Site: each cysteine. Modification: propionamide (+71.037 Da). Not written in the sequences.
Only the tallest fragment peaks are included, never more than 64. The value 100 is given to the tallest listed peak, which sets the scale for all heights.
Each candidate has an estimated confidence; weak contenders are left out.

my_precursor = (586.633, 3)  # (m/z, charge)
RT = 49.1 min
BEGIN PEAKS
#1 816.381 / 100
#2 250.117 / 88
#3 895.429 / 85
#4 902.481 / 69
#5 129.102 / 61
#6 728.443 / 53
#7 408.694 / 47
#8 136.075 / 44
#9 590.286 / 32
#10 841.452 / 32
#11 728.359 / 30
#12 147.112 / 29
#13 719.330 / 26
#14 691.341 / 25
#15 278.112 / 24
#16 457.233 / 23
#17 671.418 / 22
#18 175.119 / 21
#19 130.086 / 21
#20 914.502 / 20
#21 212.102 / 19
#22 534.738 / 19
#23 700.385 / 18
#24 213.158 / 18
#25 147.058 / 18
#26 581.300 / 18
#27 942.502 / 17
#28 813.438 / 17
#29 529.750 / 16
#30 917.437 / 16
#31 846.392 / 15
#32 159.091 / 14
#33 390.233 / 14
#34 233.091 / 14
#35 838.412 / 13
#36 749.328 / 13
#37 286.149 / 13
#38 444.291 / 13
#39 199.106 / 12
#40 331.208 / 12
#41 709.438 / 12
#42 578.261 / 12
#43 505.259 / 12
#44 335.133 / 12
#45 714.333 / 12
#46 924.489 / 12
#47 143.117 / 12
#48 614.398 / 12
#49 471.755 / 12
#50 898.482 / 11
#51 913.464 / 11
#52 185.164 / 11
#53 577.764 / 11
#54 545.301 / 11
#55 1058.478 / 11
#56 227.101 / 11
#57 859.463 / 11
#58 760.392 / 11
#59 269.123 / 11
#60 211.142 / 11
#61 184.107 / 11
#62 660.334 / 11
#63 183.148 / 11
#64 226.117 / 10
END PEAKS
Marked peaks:
m/z 816.381: y8
m/z 129.102: y1-H2O
m/z 408.694: y8++
m/z 590.286: y6
m/z 841.452: b7
m/z 147.112: y1
m/z 719.330: y7
m/z 130.086: y1-NH3
m/z 914.502: a8
m/z 581.300: b5
m/z 942.502: b8
m/z 917.437: y9
m/z 286.149: b2
m/z 924.489: b8-H2O
m/z 471.755: b8++
m/z 269.123: b2-NH3
Peptide matches:
1. ERPPTFLTPEGNASNK (99%)
Modifications: none
Chemical formula: C76H120N22O26
Calculated monoisotopic mass: 1756.8744 Da
Intensity explained: 32%
Bonds covered: 7 of 15
Probably co-isolated: NYGFWDKDK, charge 2, m/z 586.77; its peaks: b2 278.112, b3 335.133, y3 390.233, y4 505.259, y5 691.341, y7 895.429

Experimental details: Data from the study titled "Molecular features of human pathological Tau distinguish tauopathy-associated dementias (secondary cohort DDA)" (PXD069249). Species: Homo sapiens. The sample was digested using trypsin. Instrument: Q Exactive HF (fragmentation by HCD).